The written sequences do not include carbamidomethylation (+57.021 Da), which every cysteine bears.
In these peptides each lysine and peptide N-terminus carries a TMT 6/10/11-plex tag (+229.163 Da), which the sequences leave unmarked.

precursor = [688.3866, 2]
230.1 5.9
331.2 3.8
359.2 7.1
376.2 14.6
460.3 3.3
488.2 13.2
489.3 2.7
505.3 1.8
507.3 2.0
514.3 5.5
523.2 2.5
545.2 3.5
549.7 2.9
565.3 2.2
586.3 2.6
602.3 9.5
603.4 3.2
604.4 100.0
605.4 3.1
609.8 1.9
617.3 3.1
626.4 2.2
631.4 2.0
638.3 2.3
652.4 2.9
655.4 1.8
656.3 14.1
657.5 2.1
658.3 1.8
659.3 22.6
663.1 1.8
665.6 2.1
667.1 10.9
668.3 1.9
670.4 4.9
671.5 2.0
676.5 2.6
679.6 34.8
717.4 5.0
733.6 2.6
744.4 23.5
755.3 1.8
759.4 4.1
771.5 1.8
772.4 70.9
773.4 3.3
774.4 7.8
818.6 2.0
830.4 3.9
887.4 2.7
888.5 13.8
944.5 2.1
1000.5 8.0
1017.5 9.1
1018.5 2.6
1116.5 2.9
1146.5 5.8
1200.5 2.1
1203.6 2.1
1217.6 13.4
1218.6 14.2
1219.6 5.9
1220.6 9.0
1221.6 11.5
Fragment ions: 376.2 is y1 | 507.3 is y2 | 604.4 is y3 | 717.4 is y4 | 774.4 is y5 | 888.5 is y6 | 1017.5 is y7 | 488.2 is b2 | 602.3 is b3 | 659.3 is b4 | 772.4 is b5 | 1000.5 is b7 | 586.3 is y3-H2O | 331.2 is a1 | 460.3 is a2 | 631.4 is a4 | 744.4 is a5 | 679.6 is parent-H2O++ | 603.4 is b3 13C | 605.4 is y3 13C | 773.4 is b5 13C | 1018.5 is y7 13C
Top hit: EENGIPMK
P(correct): 99%
Close rivals: none
Modified residues: only the fixed ones
Chemical formula: C54[13C]8H104N12[15N]2O18S
Monoisotopic mass: 1374.7583 Da
Precursor mass error: +0.3 ppm
Cleavages seen: 7 of 7
Protein: Inorganic pyrophosphatase 2, mitochondrial (PPA2, Q9H2U2)
Organism: Homo sapiens
Neutral mass: 1374.759 Da

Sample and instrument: Biological source: Homo sapiens. Sample conditions: run type: fraction series; strain: Jurkat; material: cells; health: T-cell acute lymphoblastic leukemia cell line; time: 4 hours; tmt channels: vehicle (DMSO) x3, ALV1 1 µM, ALV2 1 µM; fraction: 5. For digestion, trypsin was used. Instrument: Orbitrap Fusion Lumos; fragmentation: CID. Low-resolution MS/MS; allow 0.5 m/z on fragment masses.